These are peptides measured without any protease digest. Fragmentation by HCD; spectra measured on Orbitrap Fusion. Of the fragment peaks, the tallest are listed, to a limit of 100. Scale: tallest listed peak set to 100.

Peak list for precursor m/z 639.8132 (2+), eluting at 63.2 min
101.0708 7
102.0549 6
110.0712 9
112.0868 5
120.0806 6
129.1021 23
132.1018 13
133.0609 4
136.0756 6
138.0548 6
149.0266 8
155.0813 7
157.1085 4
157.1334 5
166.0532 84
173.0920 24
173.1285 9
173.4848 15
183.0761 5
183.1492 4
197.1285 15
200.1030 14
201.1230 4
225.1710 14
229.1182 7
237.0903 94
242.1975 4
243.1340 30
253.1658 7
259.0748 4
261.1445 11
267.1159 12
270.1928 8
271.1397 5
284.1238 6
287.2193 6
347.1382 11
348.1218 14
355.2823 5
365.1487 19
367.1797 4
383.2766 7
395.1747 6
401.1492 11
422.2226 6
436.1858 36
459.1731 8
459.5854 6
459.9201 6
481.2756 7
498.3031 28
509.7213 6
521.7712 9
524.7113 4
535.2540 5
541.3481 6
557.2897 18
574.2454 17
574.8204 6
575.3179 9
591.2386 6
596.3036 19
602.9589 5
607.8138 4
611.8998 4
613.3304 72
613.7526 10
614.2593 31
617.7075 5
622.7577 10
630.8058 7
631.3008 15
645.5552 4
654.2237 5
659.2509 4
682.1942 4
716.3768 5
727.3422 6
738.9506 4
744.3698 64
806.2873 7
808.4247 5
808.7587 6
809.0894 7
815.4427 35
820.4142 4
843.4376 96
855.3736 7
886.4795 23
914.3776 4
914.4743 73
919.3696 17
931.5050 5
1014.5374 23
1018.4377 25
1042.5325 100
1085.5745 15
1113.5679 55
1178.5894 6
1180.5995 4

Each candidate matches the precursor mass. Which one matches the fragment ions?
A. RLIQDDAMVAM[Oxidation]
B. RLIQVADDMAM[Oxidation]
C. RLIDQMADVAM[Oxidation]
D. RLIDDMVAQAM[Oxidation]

D fits best. The b and y ions that match come to 8 for A, 8 for B, 9 for C and 17 for D.

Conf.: 99%
Ion assignments:
mz,ion
101.0708,imm(Q)
102.0549,y1-CH4SO
112.0868,imm(R-NH3)
166.0532,y1
173.0920,y2-CH4SO
200.1030,internal-AQ
201.1230,internal-ID-CO
229.1182,internal-ID
237.0903,y2
242.1975,a2
253.1658,b2-NH3
270.1928,b2
271.1397,internal-AQA
347.1382,y3-H2O
348.1218,y3-NH3
355.2823,a3
365.1487,y3
383.2766,b3
422.2226,b7^2
436.1858,y4
481.2756,b4-NH3
498.3031,b4
521.7712,b9^2
535.2540,y5
557.2897,b10^2
596.3036,b5-NH3
607.8138,precursor-CH4SO^2
613.3304,b5
630.8058,precursor-H2O^2
631.3008,precursor-NH3^2
716.3768,a6
727.3422,b6-NH3
744.3698,b6
815.4427,a7
843.4376,b7
886.4795,a8
914.4743,b8
1014.5374,a9
1042.5325,b9
1085.5745,a10
1113.5679,b10